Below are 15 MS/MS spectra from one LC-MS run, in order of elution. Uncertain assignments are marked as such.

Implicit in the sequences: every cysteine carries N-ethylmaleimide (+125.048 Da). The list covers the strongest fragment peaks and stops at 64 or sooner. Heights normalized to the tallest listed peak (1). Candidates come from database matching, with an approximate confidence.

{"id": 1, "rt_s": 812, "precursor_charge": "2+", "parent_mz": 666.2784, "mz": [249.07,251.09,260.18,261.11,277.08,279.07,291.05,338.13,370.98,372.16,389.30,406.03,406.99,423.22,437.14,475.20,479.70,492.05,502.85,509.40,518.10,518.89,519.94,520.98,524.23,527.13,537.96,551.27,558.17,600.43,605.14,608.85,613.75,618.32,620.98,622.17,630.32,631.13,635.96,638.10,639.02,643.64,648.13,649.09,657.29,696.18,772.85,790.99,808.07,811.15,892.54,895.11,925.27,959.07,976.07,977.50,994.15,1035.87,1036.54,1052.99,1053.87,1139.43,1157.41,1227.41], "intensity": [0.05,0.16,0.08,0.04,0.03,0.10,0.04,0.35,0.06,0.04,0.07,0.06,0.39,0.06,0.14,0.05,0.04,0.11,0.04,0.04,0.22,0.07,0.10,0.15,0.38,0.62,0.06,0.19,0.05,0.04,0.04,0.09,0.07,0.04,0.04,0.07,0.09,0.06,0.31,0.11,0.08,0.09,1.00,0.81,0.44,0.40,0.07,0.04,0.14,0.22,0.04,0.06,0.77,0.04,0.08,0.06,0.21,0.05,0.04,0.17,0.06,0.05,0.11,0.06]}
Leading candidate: N(deam)YQNDGDSVYR
Probability: 99%
Precursor mass error: -0.2 ppm
Fragment matches:
- y(8), 925.27
- y(9)(2+), 527.13
- prec-H2O(2+), 657.29
- y(6), 696.18
- b(3), 406.99
- y(4), 524.23
- y(2), 338.13
- b(5), 635.96
- y(7), 811.15
- y(9)-H2O(2+), 518.10
- b(9), 994.15
- a(2), 251.09
- b(4), 520.98
- y(3), 437.14
- b(7), 808.07
- b(10), 1157.41
- b(2), 279.07
- y(10)(2+), 608.85
- b(9)-H2O, 976.07
- y(5)-NH3, 622.17
- b(8), 895.11
- y(7)(2+), 406.03
- b(10)-H2O, 1139.43
- b(7)-NH3, 790.99

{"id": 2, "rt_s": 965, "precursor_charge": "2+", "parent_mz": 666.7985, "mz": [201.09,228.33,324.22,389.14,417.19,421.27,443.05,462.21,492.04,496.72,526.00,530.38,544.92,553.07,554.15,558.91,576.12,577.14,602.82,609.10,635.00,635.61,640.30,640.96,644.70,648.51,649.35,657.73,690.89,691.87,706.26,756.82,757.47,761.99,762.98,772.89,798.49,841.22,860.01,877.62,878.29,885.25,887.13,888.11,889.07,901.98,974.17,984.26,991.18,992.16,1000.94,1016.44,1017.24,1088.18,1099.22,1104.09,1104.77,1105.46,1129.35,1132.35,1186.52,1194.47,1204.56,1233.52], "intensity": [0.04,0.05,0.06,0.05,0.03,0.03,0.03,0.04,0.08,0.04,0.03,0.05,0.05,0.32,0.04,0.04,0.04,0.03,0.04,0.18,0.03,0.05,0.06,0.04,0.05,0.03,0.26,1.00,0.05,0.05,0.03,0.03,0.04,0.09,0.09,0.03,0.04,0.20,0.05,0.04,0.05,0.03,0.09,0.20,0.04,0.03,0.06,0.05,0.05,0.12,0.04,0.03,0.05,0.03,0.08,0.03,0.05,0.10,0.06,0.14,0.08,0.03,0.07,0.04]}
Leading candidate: QVLNDADN(deam)SCK
Probability: 30%
Other possibilities: QVLNDADNSCK picked at isotope +1 (prob. 30%); QVLN(deam)DADNSCK (prob. 25%)
A deamidated peptide is hard to tell from a heavier isotope of the unmodified one.
Fragment matches, taking the likeliest candidate:
- prec-H2O(2+), 657.73
- y(9)(2+), 553.07
- y(8), 992.16
- y(9), 1105.46
- y(10), 1204.56
- b(3)-NH3, 324.22
- y(7), 878.29
- y(3), 462.21

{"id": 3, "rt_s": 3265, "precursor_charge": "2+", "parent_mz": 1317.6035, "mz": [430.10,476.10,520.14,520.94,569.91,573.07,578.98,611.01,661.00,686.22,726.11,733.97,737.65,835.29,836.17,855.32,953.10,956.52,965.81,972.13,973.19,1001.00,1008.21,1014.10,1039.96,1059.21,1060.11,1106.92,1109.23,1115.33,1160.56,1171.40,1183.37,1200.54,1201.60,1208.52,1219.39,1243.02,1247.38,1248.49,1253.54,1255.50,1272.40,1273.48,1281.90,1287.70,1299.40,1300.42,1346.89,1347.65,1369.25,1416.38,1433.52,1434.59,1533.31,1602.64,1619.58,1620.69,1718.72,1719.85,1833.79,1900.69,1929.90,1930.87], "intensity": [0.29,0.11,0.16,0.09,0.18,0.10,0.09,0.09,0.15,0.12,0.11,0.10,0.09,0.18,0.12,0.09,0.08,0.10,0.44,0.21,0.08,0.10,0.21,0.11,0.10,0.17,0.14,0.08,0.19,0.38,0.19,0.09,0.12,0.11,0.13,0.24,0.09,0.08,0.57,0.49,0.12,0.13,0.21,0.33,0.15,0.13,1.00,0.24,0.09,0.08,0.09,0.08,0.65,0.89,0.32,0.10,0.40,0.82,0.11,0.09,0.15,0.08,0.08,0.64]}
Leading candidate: MSGECAPNVSVSVSTSHTTISGGGSR picked at isotope +1
Probability: 95%
Fragment matches:
- y(15), 1433.52
- y(13), 1247.38
- y(13) iso1, 1248.49
- y(20)(2+), 965.81
- y(17), 1619.58
- y(22)(2+), 1115.33
- y(10), 972.13
- y(12), 1160.56
- y(9), 835.29
- y(11), 1059.21
- y(6), 520.14
- y(11) iso1, 1060.11
- y(9) iso1, 836.17
- b(6)-H2O, 686.22
- b(11)-NH3, 1183.37
- y(18), 1718.72
- b(9), 1014.10
- b(11), 1200.54
- y(8), 733.97
- y(17)-NH3, 1602.64
- y(20)-H2O(2+), 956.52
- y(21)(2+) or b(19)(2+), 1001.00
- y(18) iso1, 1719.85
- b(13)-NH3, 1369.25
- y(20), 1929.90
- y(10) iso1, 973.19

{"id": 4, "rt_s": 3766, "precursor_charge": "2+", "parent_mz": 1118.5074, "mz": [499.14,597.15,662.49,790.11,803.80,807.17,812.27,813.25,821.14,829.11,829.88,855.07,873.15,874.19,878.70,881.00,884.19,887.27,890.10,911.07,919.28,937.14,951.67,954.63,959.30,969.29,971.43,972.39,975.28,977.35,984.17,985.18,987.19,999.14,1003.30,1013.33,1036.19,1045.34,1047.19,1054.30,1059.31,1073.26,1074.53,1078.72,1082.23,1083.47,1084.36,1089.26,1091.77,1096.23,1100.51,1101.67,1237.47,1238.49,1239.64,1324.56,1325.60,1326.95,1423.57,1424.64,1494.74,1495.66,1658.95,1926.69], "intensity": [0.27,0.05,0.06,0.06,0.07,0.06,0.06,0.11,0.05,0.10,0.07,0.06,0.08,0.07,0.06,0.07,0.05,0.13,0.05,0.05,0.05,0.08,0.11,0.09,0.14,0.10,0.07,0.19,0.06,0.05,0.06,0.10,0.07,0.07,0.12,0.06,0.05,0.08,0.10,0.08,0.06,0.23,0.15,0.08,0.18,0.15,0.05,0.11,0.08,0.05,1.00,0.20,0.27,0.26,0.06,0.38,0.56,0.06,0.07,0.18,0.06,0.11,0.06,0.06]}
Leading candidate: FWEDYAVSPEHATQTYYK picked at isotope +1
Probability: 98%
Fragment matches:
- y(11), 1324.56
- y(10), 1237.47
- y(15)(2+), 887.27
- y(16)(2+), 951.67
- y(12), 1423.57
- b(6), 812.27
- y(13), 1494.74

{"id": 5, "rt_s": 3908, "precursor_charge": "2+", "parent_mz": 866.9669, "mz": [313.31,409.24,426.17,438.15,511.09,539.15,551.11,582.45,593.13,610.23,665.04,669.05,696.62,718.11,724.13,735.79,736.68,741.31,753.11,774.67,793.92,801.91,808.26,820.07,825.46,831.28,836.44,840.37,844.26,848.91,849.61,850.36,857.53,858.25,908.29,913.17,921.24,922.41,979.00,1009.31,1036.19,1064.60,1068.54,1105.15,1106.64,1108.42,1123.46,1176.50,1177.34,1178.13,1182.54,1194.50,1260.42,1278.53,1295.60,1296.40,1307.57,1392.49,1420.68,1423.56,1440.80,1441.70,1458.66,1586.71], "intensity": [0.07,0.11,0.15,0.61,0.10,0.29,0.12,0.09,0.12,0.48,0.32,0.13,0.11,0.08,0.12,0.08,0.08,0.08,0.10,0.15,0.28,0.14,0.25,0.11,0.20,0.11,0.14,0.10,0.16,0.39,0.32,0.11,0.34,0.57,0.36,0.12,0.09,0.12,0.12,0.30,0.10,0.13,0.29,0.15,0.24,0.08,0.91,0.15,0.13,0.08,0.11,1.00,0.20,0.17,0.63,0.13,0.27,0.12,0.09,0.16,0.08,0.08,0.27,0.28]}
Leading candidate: ALQLLANTNENLYQK
Probability: 99%
Precursor mass error: +2.1 ppm; Specificity: one end was not made by the enzyme
Fragment matches:
- y(10), 1194.50
- y(9), 1123.46
- b(12), 1295.60
- y(3), 438.15
- prec-H2O(2+), 858.25
- b(6), 610.23
- y(7), 908.29
- y(5), 665.04
- y(8), 1009.31
- b(5), 539.15
- b(10), 1068.54
- b(14), 1586.71
- b(13), 1458.66
- y(11), 1307.57
- b(8)-NH3, 808.26
- b(8), 825.46
- b(12)-NH3, 1278.53
- b(4), 426.17
- y(10)-H2O, 1176.50
- y(10)-H2O iso1, 1177.34
- y(4), 551.11
- b(9)-NH3, 922.41
- b(6)-NH3, 593.13
- b(4)-NH3, 409.24
- b(11), 1182.54
- y(14)(2+), 831.28
- a(6), 582.45
- y(12), 1420.68
- b(13)-NH3, 1441.70
- b(13)-H2O, 1440.80
- b(3), 313.31

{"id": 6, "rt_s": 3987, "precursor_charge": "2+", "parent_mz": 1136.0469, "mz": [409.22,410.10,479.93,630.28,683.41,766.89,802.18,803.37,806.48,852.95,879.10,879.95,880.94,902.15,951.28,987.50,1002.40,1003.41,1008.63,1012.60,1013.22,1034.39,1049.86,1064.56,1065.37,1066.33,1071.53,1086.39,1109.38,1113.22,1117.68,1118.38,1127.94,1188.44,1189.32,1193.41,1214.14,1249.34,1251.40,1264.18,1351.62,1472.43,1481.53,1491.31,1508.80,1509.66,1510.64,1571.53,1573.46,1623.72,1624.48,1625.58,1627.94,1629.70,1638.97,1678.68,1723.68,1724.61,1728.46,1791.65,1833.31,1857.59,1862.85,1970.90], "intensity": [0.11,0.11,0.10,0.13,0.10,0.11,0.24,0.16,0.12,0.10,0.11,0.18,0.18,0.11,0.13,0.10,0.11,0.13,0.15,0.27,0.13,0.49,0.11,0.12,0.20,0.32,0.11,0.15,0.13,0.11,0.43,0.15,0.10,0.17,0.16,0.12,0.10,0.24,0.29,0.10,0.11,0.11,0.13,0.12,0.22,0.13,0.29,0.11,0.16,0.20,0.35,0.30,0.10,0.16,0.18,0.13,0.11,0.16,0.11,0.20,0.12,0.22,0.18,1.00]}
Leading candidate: no peptide assigned

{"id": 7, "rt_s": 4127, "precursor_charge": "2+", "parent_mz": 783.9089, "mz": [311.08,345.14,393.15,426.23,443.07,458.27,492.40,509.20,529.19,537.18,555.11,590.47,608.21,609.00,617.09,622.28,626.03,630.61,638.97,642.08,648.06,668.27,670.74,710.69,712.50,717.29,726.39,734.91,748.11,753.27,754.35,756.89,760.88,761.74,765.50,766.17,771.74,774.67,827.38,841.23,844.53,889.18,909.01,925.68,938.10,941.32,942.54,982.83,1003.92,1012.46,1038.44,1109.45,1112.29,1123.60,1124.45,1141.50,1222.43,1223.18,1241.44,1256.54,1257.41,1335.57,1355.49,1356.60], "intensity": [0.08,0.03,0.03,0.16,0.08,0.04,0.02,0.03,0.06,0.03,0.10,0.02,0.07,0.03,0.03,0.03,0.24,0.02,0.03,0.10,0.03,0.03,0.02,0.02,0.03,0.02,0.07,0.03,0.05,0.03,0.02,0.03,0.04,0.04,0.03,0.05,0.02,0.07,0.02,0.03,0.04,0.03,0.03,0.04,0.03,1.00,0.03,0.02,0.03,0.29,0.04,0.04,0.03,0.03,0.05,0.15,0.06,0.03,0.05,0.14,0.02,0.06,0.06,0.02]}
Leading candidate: PNVDEAPSDLAIIGR
Probability: 99%
Precursor mass error: -1.1 ppm
Fragment matches:
- y(9), 941.32
- y(10), 1012.46
- b(6), 626.03
- b(4), 426.23
- y(11), 1141.50
- y(12), 1256.54
- y(6), 642.08
- b(5), 555.11
- b(3), 311.08
- b(6)-H2O, 608.21
- y(13), 1355.49
- y(5), 529.19
- b(13), 1335.57
- b(12), 1222.43
- y(11)-NH3, 1124.45
- y(4), 458.27
- b(10), 1038.44
- b(11), 1109.45
- y(11)-H2O, 1123.60
- y(3), 345.14
- b(5)-H2O, 537.18
- y(8)-NH3, 827.38
- y(13) iso1, 1356.60
- y(12) iso1, 1257.41

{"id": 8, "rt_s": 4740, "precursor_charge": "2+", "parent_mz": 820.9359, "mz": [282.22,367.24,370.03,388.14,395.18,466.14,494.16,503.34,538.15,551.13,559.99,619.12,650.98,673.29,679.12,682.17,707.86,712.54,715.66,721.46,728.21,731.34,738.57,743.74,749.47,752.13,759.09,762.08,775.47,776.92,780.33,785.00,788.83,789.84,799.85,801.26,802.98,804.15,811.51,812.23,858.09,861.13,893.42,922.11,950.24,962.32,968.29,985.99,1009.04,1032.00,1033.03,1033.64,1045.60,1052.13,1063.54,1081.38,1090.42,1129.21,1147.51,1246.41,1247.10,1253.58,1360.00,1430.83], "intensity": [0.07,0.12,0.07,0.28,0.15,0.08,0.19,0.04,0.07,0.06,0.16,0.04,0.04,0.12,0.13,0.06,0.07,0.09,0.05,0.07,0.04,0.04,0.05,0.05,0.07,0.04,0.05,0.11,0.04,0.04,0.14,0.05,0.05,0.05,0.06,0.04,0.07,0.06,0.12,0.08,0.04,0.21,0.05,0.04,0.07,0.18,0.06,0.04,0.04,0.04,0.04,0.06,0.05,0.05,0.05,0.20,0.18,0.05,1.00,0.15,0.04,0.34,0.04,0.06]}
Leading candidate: PLALVGGATGMIGDPSGK
Probability: 99%
Precursor mass error: -1.9 ppm
Fragment matches:
- y(13), 1147.51
- b(14), 1253.58
- y(4), 388.14
- y(9), 861.13
- b(12), 1081.38
- b(5), 494.16
- y(10), 962.32
- y(12), 1090.42
- y(6), 559.99
- y(14), 1246.41
- b(4), 395.18
- b(9), 780.33
- b(8), 679.12
- a(4), 367.24
- y(7), 673.29
- prec-H2O(2+), 811.51
- a(5), 466.14
- b(3), 282.22
- b(11)-H2O, 950.24
- y(4)-H2O, 370.03
- b(11), 968.29
- b(6), 551.13
- b(12)-H2O, 1063.54

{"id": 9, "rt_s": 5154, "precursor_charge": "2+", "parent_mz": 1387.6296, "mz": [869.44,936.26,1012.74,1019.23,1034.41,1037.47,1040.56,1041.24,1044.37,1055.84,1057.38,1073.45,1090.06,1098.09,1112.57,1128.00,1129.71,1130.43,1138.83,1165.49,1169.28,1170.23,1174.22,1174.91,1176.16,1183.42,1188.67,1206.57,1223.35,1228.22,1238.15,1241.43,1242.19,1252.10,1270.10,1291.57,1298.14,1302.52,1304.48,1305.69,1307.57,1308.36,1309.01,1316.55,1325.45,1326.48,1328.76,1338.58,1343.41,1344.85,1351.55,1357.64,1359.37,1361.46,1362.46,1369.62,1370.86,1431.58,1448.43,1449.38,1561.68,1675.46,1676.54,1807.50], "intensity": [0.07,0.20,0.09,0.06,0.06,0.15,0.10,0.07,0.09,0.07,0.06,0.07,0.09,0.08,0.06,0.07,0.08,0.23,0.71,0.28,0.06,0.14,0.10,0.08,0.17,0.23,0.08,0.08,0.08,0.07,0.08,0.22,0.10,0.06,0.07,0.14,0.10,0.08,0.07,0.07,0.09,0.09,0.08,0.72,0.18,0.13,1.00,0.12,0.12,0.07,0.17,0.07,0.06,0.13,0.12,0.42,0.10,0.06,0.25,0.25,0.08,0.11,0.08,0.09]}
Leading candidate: AIELAPENEMNISGQYNNYENMTK picked at isotope +1
Probability: 90%
Fragment matches:
- y(19)(2+), 1138.83
- y(12), 1448.43
- y(12) iso1, 1449.38
- b(12), 1325.45
- y(23)(2+), 1351.55
- y(11), 1361.46
- b(12) iso1, 1326.48
- y(11)-H2O, 1343.41
- y(11) iso1, 1362.46
- y(14), 1675.46
- b(12)-H2O, 1307.57
- y(18)(2+), 1090.06
- y(14) iso1, 1676.54
- y(13), 1561.68
- y(10), 1304.48

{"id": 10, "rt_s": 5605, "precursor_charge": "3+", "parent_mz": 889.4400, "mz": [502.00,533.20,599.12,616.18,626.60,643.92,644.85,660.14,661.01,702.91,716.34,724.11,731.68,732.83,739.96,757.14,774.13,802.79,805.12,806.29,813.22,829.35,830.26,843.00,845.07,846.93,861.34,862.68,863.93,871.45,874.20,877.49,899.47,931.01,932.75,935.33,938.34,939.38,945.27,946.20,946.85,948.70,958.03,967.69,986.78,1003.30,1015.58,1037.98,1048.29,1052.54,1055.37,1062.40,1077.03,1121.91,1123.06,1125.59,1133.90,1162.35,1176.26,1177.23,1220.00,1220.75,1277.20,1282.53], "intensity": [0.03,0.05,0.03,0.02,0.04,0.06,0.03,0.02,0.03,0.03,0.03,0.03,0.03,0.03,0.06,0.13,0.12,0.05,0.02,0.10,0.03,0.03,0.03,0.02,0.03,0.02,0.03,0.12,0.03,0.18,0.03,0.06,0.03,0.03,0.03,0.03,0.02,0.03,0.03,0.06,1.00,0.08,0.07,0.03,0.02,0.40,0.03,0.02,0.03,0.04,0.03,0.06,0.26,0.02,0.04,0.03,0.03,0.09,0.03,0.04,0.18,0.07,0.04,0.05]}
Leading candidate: LNDGNFIPALGFGTYKPEEVNENK
Probability: 99%
Precursor mass error: -1.6 ppm
Fragment matches:
- y(17)(2+), 946.85
- y(18)(2+), 1003.30
- y(19)(2+), 1077.03
- b(8), 871.45
- y(22)(2+), 1220.00
- b(7)-NH3, 757.14
- b(7), 774.13
- y(15)(2+), 862.68
- y(14)(2+), 806.29
- y(21)(2+), 1162.35
- b(6), 661.01
- b(10), 1055.37
- y(20)(2+), 1133.90
- y(7), 861.34

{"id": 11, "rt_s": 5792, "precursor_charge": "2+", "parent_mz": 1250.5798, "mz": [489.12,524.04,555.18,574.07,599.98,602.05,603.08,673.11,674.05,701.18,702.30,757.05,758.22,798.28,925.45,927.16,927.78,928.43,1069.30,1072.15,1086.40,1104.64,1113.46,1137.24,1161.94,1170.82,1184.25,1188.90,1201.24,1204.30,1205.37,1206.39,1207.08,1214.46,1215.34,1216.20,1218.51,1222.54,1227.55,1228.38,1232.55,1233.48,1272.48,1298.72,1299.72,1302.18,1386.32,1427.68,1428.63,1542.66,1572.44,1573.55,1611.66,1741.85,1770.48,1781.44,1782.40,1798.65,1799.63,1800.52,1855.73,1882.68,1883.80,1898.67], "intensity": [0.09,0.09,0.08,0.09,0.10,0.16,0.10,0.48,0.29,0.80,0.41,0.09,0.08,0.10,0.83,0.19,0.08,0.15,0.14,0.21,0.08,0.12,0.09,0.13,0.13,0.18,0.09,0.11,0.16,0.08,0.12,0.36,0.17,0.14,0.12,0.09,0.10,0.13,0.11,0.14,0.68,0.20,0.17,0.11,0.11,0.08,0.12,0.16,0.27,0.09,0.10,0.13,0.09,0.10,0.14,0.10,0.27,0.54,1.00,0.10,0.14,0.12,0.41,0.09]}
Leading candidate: RGVAAFVPEWNAENCIQCNK picked at isotope +1
Probability: 80%
Other possibilities: RGVAAFVPEWN(deam)AENCIQCNK (prob. 15%)
A deamidated peptide is hard to tell from a heavier isotope of the unmodified one.
Fragment matches, taking the likeliest candidate:
- b(7), 701.18
- y(13), 1798.65
- a(7), 673.11
- b(7) iso1, 702.30
- y(7), 1072.15
- b(9), 927.16
- y(9), 1272.48
- b(6), 602.05
- y(8), 1201.24
- b(13), 1427.68
- b(16), 1882.68
- y(10), 1386.32
- b(11), 1227.55
- y(4)-NH3, 599.98
- b(8), 798.28
- y(11), 1572.44
- y(13)-NH3, 1781.44
- a(6), 574.07
- y(3), 489.12
- b(10), 1113.46
- y(8)-NH3, 1184.25

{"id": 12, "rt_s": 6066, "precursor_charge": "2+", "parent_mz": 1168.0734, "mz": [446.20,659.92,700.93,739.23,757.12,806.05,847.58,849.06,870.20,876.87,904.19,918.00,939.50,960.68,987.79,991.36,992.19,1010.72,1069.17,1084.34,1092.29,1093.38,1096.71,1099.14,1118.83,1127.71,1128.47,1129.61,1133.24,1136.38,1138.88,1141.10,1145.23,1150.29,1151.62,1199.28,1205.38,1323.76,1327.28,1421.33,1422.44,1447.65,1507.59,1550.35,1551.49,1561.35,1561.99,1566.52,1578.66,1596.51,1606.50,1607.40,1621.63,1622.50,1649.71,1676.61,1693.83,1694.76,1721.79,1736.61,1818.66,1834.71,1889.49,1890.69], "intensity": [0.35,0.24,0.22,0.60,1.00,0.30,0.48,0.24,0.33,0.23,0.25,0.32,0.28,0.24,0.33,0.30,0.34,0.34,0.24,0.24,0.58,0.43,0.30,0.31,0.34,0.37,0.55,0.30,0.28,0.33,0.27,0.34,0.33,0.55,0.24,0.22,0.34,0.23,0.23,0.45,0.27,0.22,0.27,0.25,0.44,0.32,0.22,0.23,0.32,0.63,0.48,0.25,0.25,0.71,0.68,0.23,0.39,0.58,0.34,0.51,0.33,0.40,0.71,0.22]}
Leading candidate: NSSIVLVAESELTGGAMHYAER picked at isotope +1
Probability: 75%
Fragment matches:
- y(10), 1092.29
- y(13), 1421.33
- y(10) iso1, 1093.38
- y(11), 1205.38
- y(6), 806.05
- y(9), 991.36
- y(13) iso1, 1422.44
- y(14), 1550.35
- y(15), 1621.63

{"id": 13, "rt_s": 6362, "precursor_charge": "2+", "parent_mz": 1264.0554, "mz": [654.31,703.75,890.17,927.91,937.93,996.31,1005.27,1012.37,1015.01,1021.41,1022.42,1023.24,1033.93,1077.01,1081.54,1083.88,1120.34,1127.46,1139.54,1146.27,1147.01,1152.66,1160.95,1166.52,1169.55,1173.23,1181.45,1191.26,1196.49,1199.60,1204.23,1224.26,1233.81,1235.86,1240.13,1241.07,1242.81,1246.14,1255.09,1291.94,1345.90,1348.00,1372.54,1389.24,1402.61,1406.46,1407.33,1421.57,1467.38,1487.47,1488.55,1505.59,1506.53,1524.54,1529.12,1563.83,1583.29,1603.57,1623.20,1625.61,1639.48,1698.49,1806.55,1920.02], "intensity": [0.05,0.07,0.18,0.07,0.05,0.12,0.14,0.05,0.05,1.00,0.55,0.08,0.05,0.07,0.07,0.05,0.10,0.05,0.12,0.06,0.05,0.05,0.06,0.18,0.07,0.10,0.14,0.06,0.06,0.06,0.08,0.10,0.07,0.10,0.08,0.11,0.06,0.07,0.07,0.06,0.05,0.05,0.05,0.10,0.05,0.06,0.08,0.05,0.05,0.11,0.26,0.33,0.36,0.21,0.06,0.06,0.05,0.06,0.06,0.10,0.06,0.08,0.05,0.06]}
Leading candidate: EAGYDWSDDMVHVPFGMVTQGGK picked at isotope +1
Probability: 40%
Other possibilities: EAGYDWSDDMVHVPFGMVTQ(deam)GGK (prob. 20%)
A deamidated peptide is hard to tell from a heavier isotope of the unmodified one.
Fragment matches, taking the likeliest candidate:
- y(10), 1021.41
- y(10) iso1, 1022.42
- b(13) iso1, 1506.53
- b(13), 1505.59
- y(18)(2+), 996.31
- y(14) or b(13)-H2O, 1487.47
- y(11), 1120.34
- b(12), 1406.46
- b(16), 1806.55

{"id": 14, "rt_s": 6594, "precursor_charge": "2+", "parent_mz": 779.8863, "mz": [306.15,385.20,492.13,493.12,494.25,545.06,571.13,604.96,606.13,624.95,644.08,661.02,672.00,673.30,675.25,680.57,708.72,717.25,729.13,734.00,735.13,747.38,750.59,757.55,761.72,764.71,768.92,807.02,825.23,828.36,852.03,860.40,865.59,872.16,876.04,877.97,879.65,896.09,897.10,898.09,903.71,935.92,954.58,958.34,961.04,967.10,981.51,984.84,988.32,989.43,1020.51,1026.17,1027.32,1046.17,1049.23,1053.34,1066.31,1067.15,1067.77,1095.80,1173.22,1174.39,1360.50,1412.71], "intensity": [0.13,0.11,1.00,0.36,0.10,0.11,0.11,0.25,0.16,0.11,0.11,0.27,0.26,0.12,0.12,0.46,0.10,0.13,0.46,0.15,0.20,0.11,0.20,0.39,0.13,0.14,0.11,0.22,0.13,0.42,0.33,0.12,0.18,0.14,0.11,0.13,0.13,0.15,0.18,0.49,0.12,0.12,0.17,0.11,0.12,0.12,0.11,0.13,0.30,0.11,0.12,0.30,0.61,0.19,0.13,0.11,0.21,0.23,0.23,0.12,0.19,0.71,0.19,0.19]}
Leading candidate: TPWFEYEIPFTK picked at isotope +1
Probability: 99%
Fragment matches:
- y(4), 492.13
- y(10)(2+), 680.57
- y(11)(2+), 729.13
- y(4) iso1, 493.12
- y(8), 1026.17
- b(5), 661.02
- y(5), 604.96
- b(8), 1066.31
- y(9), 1173.22
- y(7), 897.10
- y(6), 734.00

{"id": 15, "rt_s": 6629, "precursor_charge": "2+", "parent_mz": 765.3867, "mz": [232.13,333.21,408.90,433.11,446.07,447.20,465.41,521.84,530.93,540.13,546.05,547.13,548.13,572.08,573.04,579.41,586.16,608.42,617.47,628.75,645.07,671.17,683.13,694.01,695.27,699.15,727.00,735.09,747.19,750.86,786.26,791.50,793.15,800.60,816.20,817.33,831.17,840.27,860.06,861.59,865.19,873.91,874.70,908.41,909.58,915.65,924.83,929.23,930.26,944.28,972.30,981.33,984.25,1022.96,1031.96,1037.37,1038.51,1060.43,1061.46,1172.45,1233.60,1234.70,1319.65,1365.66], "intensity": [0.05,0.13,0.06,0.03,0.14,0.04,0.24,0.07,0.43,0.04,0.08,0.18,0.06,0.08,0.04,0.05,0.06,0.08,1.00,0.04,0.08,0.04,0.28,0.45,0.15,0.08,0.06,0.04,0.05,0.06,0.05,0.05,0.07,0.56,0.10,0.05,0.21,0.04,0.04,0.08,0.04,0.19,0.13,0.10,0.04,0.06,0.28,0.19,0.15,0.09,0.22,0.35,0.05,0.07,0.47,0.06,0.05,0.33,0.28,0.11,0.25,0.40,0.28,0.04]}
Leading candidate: PIFCIGEVLEER
Probability: 75%
Fragment matches:
- y(10), 1319.65
- y(7), 831.17
- y(9), 1172.45
- y(8), 944.28
- y(5), 645.07
- b(5), 699.15
- y(4), 546.05
- b(4), 586.16
- b(8), 984.25
- a(5), 671.17
- y(3), 433.11

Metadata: Digest: trypsin. The measurements used Orbitrap Fusion Lumos as the mass spectrometer and CID for fragmentation. MS2 resolution: low (0.5 m/z tolerance).